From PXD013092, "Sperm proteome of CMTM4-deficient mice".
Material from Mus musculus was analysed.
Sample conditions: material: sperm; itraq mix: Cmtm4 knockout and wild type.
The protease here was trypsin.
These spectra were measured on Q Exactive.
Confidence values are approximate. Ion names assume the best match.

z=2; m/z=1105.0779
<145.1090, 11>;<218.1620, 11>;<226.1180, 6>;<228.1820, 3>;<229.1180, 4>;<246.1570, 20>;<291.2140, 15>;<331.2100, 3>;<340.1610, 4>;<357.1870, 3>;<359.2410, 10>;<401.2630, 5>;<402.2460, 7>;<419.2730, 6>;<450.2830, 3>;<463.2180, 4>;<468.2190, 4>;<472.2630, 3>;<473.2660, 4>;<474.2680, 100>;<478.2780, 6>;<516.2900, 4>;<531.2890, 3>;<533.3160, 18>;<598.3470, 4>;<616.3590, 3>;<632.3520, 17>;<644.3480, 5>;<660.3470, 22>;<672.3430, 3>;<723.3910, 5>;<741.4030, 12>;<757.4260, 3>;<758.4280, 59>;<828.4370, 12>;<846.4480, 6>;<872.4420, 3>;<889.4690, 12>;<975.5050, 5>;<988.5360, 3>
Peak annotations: [(291.2140, "y(1)"), (419.2730, "y(2)"), (533.3160, "y(3)"), (758.4280, "y(5)"), (889.4690, "y(6)"), (988.5360, "y(7)"), (246.1570, "b(1)"), (359.2410, "b(2)"), (474.2680, "b(3)"), (660.3470, "b(4)"), (846.4480, "b(6)"), (401.2630, "y(2)-H2O"), (402.2460, "y(2)-NH3"), (516.2900, "y(3)-NH3"), (644.3480, "y(4)-NH3"), (872.4420, "y(6)-NH3"), (741.4030, "b(5)-H2O"), (828.4370, "b(6)-H2O"), (975.5050, "b(7)-H2O"), (218.1620, "a(1)"), (632.3520, "a(4)"), (226.1180, "internal-PQ"), (229.1180, "internal-ID"), (340.1610, "internal-PQN"), (463.2180, "internal-SFVE"), (468.2190, "internal-PQNQ"), (145.1090, "cleaved tag")]
What it could be:
- (itraq4)-TIDWVSFVEVMPQNQK(itraq4) (99%)
Elemental formula: C95[13C]6H157N23[15N]2O28S; Calculated mass: 2208.1493 Da; Precursor mass error: -3.6 ppm; Share of listed intensity explained: 89%; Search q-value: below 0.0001; Species: Mus musculus; Measured neutral mass: 2208.141 Da; Residues whose order the peaks leave open: V5-S6, F7-E9, P12-Q13